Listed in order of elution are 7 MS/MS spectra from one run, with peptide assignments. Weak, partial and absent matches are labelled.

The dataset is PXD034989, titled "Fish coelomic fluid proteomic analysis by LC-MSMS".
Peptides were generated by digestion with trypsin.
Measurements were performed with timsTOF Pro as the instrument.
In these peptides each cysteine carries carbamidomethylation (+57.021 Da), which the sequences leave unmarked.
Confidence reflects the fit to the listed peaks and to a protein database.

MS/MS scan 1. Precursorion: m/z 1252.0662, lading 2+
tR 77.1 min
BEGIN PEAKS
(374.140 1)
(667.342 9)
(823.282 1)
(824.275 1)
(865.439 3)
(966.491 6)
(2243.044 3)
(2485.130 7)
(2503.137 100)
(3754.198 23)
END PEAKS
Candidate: VCNMGTCGTGLCLLTPTPPYYK
Match probability: 60%
Identified fragments:
BEGIN PEAKS
(374.140 1) "n/a"
(667.342 9) "y5"
(823.282 1) "b7"
(824.275 1) "n/a"
(865.439 3) "y7"
(966.491 6) "y8"
(2243.044 3) "n/a"
(2485.130 7) "n/a"
(2503.137 100) "parent"
(3754.198 23) "n/a"
END PEAKS

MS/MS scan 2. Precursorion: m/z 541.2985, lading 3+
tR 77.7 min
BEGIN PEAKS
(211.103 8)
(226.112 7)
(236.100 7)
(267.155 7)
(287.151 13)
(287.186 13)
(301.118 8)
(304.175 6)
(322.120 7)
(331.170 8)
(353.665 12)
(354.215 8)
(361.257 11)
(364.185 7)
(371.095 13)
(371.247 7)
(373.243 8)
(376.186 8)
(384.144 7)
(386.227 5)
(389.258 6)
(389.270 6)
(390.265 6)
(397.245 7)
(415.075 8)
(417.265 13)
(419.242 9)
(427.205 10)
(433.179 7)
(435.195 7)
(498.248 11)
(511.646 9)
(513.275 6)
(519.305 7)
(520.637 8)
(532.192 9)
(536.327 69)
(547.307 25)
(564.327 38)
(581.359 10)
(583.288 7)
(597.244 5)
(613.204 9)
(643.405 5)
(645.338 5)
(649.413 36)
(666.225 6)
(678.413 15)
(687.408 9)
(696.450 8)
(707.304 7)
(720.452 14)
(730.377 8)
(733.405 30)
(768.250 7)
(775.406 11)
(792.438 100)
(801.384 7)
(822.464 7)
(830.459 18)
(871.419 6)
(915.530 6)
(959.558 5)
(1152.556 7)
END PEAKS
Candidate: RFIFIDPSVLESAK
Match probability: 90%
Identified fragments:
BEGIN PEAKS
(211.103 8) "n/a"
(226.112 7) "n/a"
(236.100 7) "n/a"
(267.155 7) "n/a"
(287.151 13) "b2-NH3"
(287.186 13) "n/a"
(301.118 8) "n/a"
(304.175 6) "b2"
(322.120 7) "n/a"
(331.170 8) "n/a"
(353.665 12) "n/a"
(354.215 8) "n/a"
(361.257 11) "n/a"
(364.185 7) "n/a"
(371.095 13) "n/a"
(371.247 7) "n/a"
(373.243 8) "n/a"
(376.186 8) "int. FID"
(384.144 7) "n/a"
(386.227 5) "n/a"
(389.258 6) "n/a"
(389.270 6) "n/a"
(390.265 6) "n/a"
(397.245 7) "int. PSVL"
(415.075 8) "n/a"
(417.265 13) "n/a"
(419.242 9) "n/a"
(427.205 10) "n/a"
(433.179 7) "n/a"
(435.195 7) "n/a"
(498.248 11) "n/a"
(511.646 9) "n/a"
(513.275 6) "n/a"
(519.305 7) "n/a"
(520.637 8) "n/a"
(532.192 9) "n/a"
(536.327 69) "n/a"
(547.307 25) "y5"
(564.327 38) "b4"
(581.359 10) "n/a"
(583.288 7) "n/a"
(597.244 5) "n/a"
(613.204 9) "n/a"
(643.405 5) "n/a"
(645.338 5) "n/a"
(649.413 36) "n/a"
(666.225 6) "n/a"
(678.413 15) "n/a"
(687.408 9) "n/a"
(696.450 8) "n/a"
(707.304 7) "n/a"
(720.452 14) "n/a"
(730.377 8) "n/a"
(733.405 30) "y7"
(768.250 7) "n/a"
(775.406 11) "b6-NH3"
(792.438 100) "b6"
(801.384 7) "n/a"
(822.464 7) "n/a"
(830.459 18) "y8"
(871.419 6) "n/a"
(915.530 6) "n/a"
(959.558 5) "n/a"
(1152.556 7) "n/a"
END PEAKS

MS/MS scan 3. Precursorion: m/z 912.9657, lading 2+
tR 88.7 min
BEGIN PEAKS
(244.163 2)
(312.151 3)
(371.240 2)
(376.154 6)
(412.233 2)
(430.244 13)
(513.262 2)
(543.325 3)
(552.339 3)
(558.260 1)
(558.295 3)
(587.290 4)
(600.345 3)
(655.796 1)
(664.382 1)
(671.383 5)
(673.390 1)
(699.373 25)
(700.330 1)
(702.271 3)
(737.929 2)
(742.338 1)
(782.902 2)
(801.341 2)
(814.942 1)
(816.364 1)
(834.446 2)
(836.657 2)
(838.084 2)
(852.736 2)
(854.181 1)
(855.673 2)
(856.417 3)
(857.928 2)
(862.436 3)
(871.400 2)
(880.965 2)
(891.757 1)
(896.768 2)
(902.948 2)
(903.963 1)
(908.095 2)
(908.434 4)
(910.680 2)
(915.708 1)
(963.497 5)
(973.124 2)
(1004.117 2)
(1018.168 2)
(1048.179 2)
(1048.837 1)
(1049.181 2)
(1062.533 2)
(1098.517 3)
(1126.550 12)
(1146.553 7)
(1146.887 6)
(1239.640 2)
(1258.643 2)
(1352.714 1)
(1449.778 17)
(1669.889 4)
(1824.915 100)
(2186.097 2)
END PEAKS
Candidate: LM[Oxidation]DPLIYEYAGIWPK
Match probability: 99%
Identified fragments:
BEGIN PEAKS
(244.163 2) "y2"
(312.151 3) "n/a"
(371.240 2) "n/a"
(376.154 6) "b3"
(412.233 2) "y3-H2O"
(430.244 13) "y3"
(513.262 2) "n/a"
(543.325 3) "y4"
(552.339 3) "n/a"
(558.260 1) "n/a"
(558.295 3) "n/a"
(587.290 4) "n/a"
(600.345 3) "y5"
(655.796 1) "n/a"
(664.382 1) "n/a"
(671.383 5) "y6"
(673.390 1) "n/a"
(699.373 25) "b6"
(700.330 1) "n/a"
(702.271 3) "n/a"
(737.929 2) "n/a"
(742.338 1) "n/a"
(782.902 2) "y13^2+"
(801.341 2) "n/a"
(814.942 1) "n/a"
(816.364 1) "n/a"
(834.446 2) "y7"
(836.657 2) "n/a"
(838.084 2) "n/a"
(852.736 2) "n/a"
(854.181 1) "n/a"
(855.673 2) "n/a"
(856.417 3) "y14^2+"
(857.928 2) "n/a"
(862.436 3) "b7"
(871.400 2) "n/a"
(880.965 2) "parent-CH4SO^2+"
(891.757 1) "n/a"
(896.768 2) "n/a"
(902.948 2) "n/a"
(903.963 1) "parent-H2O^2+"
(908.095 2) "n/a"
(908.434 4) "n/a"
(910.680 2) "n/a"
(915.708 1) "n/a"
(963.497 5) "y8"
(973.124 2) "n/a"
(1004.117 2) "n/a"
(1018.168 2) "n/a"
(1048.179 2) "n/a"
(1048.837 1) "n/a"
(1049.181 2) "n/a"
(1062.533 2) "n/a"
(1098.517 3) "n/a"
(1126.550 12) "y9"
(1146.553 7) "n/a"
(1146.887 6) "n/a"
(1239.640 2) "y10"
(1258.643 2) "n/a"
(1352.714 1) "y11"
(1449.778 17) "y12"
(1669.889 4) "n/a"
(1824.915 100) "parent"
(2186.097 2) "n/a"
END PEAKS

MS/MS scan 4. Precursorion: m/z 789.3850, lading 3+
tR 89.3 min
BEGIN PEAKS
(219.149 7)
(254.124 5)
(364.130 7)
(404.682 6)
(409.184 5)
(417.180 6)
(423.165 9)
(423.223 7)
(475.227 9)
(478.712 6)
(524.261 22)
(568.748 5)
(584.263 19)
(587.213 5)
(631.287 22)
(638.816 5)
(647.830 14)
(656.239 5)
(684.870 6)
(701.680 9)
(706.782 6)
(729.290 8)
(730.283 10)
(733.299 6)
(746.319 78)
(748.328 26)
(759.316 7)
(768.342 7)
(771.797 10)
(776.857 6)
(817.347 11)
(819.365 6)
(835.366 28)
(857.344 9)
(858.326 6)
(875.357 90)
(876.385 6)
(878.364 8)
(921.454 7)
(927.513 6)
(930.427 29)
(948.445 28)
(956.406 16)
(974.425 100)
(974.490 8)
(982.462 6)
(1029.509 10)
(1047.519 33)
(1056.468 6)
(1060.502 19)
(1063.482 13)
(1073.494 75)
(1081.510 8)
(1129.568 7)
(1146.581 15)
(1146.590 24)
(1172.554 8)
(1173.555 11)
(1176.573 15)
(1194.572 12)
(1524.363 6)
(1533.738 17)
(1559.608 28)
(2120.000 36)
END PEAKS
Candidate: LVPFDQMYSLVVVEDNNNNR
Match probability: 90%
Identified fragments:
BEGIN PEAKS
(219.149 7) "n/a"
(254.124 5) "n/a"
(364.130 7) "n/a"
(404.682 6) "n/a"
(409.184 5) "n/a"
(417.180 6) "n/a"
(423.165 9) "int. QMY"
(423.223 7) "n/a"
(475.227 9) "n/a"
(478.712 6) "y8-H2O^2+"
(524.261 22) "n/a"
(568.748 5) "n/a"
(584.263 19) "n/a"
(587.213 5) "n/a"
(631.287 22) "y5"
(638.816 5) "n/a"
(647.830 14) "n/a"
(656.239 5) "n/a"
(684.870 6) "n/a"
(701.680 9) "n/a"
(706.782 6) "n/a"
(729.290 8) "y6-NH3"
(730.283 10) "n/a"
(733.299 6) "n/a"
(746.319 78) "y6"
(748.328 26) "n/a"
(759.316 7) "n/a"
(768.342 7) "n/a"
(771.797 10) "n/a"
(776.857 6) "n/a"
(817.347 11) "n/a"
(819.365 6) "n/a"
(835.366 28) "n/a"
(857.344 9) "y7-H2O"
(858.326 6) "y7-NH3"
(875.357 90) "y7"
(876.385 6) "n/a"
(878.364 8) "n/a"
(921.454 7) "n/a"
(927.513 6) "n/a"
(930.427 29) "n/a"
(948.445 28) "n/a"
(956.406 16) "y8-H2O"
(974.425 100) "y8"
(974.490 8) "n/a"
(982.462 6) "n/a"
(1029.509 10) "n/a"
(1047.519 33) "n/a"
(1056.468 6) "y9-NH3"
(1060.502 19) "n/a"
(1063.482 13) "b9-H2O"
(1073.494 75) "y9"
(1081.510 8) "b9"
(1129.568 7) "n/a"
(1146.581 15) "n/a"
(1146.590 24) "n/a"
(1172.554 8) "y10"
(1173.555 11) "y10 13C"
(1176.573 15) "b10-H2O"
(1194.572 12) "b10"
(1524.363 6) "n/a"
(1533.738 17) "n/a"
(1559.608 28) "n/a"
(2120.000 36) "n/a"
END PEAKS

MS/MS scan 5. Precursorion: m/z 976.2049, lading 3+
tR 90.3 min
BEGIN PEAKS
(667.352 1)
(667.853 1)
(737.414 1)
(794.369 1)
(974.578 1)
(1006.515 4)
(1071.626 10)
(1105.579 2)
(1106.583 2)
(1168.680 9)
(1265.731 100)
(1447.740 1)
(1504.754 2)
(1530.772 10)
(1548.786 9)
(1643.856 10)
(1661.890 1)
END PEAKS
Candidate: YSGTSVQALVVEVNTIPPPPPVAAPGPLR
Match probability: 90%
Identified fragments:
BEGIN PEAKS
(667.352 1) "n/a"
(667.853 1) "n/a"
(737.414 1) "n/a"
(794.369 1) "b8"
(974.578 1) "y10"
(1006.515 4) "b10"
(1071.626 10) "y11"
(1105.579 2) "b11"
(1106.583 2) "b11 13C"
(1168.680 9) "y12"
(1265.731 100) "y13"
(1447.740 1) "b14"
(1504.754 2) "n/a"
(1530.772 10) "b15-H2O"
(1548.786 9) "b15"
(1643.856 10) "b16-H2O"
(1661.890 1) "b16"
END PEAKS

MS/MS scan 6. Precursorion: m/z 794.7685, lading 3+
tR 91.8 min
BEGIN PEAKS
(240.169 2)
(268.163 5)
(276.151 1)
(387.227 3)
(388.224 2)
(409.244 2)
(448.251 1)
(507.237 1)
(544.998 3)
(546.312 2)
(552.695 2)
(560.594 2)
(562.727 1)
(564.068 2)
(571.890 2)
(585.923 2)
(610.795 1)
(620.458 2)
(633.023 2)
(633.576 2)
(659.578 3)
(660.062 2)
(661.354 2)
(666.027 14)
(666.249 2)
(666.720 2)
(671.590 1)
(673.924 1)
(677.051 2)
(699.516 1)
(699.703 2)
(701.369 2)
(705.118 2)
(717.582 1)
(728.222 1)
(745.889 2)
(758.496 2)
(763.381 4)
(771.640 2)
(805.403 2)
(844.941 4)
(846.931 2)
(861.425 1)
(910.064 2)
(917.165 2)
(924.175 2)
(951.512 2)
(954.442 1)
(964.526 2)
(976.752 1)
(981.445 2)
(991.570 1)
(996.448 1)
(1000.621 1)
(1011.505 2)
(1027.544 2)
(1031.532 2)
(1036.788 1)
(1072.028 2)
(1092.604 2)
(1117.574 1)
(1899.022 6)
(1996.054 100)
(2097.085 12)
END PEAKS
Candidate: ATITPPLPEEIETMTLEQLKK
Match probability: 90%
Identified fragments:
BEGIN PEAKS
(240.169 2) "n/a"
(268.163 5) "b3-H2O"
(276.151 1) "n/a"
(387.227 3) "b4"
(388.224 2) "n/a"
(409.244 2) "int. ITPP"
(448.251 1) "n/a"
(507.237 1) "n/a"
(544.998 3) "n/a"
(546.312 2) "y9^2+"
(552.695 2) "n/a"
(560.594 2) "n/a"
(562.727 1) "n/a"
(564.068 2) "n/a"
(571.890 2) "n/a"
(585.923 2) "n/a"
(610.795 1) "n/a"
(620.458 2) "n/a"
(633.023 2) "n/a"
(633.576 2) "n/a"
(659.578 3) "n/a"
(660.062 2) "n/a"
(661.354 2) "n/a"
(666.027 14) "n/a"
(666.249 2) "n/a"
(666.720 2) "n/a"
(671.590 1) "n/a"
(673.924 1) "n/a"
(677.051 2) "n/a"
(699.516 1) "n/a"
(699.703 2) "n/a"
(701.369 2) "n/a"
(705.118 2) "n/a"
(717.582 1) "n/a"
(728.222 1) "n/a"
(745.889 2) "n/a"
(758.496 2) "n/a"
(763.381 4) "n/a"
(771.640 2) "n/a"
(805.403 2) "n/a"
(844.941 4) "y14^2+"
(846.931 2) "n/a"
(861.425 1) "n/a"
(910.064 2) "n/a"
(917.165 2) "n/a"
(924.175 2) "n/a"
(951.512 2) "n/a"
(954.442 1) "n/a"
(964.526 2) "n/a"
(976.752 1) "n/a"
(981.445 2) "n/a"
(991.570 1) "n/a"
(996.448 1) "n/a"
(1000.621 1) "n/a"
(1011.505 2) "n/a"
(1027.544 2) "n/a"
(1031.532 2) "b10-H2O"
(1036.788 1) "n/a"
(1072.028 2) "n/a"
(1092.604 2) "n/a"
(1117.574 1) "n/a"
(1899.022 6) "y16"
(1996.054 100) "y17"
(2097.085 12) "y18"
END PEAKS

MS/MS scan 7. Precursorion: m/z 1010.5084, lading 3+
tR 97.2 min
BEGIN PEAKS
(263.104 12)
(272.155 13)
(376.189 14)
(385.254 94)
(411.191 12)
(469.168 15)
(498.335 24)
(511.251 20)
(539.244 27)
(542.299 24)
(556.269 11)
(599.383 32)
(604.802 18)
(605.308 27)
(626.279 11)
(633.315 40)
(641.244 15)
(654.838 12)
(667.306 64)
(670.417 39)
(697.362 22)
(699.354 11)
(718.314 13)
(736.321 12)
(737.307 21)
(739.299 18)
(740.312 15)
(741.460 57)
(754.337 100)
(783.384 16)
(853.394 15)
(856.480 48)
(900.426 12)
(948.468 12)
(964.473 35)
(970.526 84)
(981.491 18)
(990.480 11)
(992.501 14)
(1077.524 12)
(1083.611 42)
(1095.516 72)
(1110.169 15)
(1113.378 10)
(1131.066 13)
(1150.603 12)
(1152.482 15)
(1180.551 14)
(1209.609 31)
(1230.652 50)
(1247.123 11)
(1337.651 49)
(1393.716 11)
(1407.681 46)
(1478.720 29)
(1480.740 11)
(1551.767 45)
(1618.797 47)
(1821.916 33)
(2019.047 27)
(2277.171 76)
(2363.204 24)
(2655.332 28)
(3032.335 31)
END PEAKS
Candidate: FDIYQSPLMIGAAASAYM[Oxidation]INDAATILPR
Match probability: 99%
Identified fragments:
BEGIN PEAKS
(263.104 12) "b2"
(272.155 13) "n/a"
(376.189 14) "b3"
(385.254 94) "y3"
(411.191 12) "n/a"
(469.168 15) "n/a"
(498.335 24) "y4"
(511.251 20) "a4"
(539.244 27) "b4"
(542.299 24) "n/a"
(556.269 11) "n/a"
(599.383 32) "y5"
(604.802 18) "n/a"
(605.308 27) "n/a"
(626.279 11) "n/a"
(633.315 40) "n/a"
(641.244 15) "n/a"
(654.838 12) "n/a"
(667.306 64) "b5"
(670.417 39) "y6"
(697.362 22) "y12^2+"
(699.354 11) "n/a"
(718.314 13) "n/a"
(736.321 12) "b6-H2O"
(737.307 21) "b6-NH3"
(739.299 18) "n/a"
(740.312 15) "n/a"
(741.460 57) "y7"
(754.337 100) "b6"
(783.384 16) "n/a"
(853.394 15) "n/a"
(856.480 48) "y8"
(900.426 12) "n/a"
(948.468 12) "n/a"
(964.473 35) "b8"
(970.526 84) "y9"
(981.491 18) "n/a"
(990.480 11) "n/a"
(992.501 14) "n/a"
(1077.524 12) "b9-H2O"
(1083.611 42) "y10"
(1095.516 72) "b9"
(1110.169 15) "n/a"
(1113.378 10) "n/a"
(1131.066 13) "n/a"
(1150.603 12) "n/a"
(1152.482 15) "n/a"
(1180.551 14) "n/a"
(1209.609 31) "n/a"
(1230.652 50) "y11"
(1247.123 11) "n/a"
(1337.651 49) "n/a"
(1393.716 11) "y12"
(1407.681 46) "b13"
(1478.720 29) "b14"
(1480.740 11) "n/a"
(1551.767 45) "y14"
(1618.797 47) "b16-H2O"
(1821.916 33) "y18"
(2019.047 27) "n/a"
(2277.171 76) "n/a"
(2363.204 24) "y23"
(2655.332 28) "n/a"
(3032.335 31) "n/a"
END PEAKS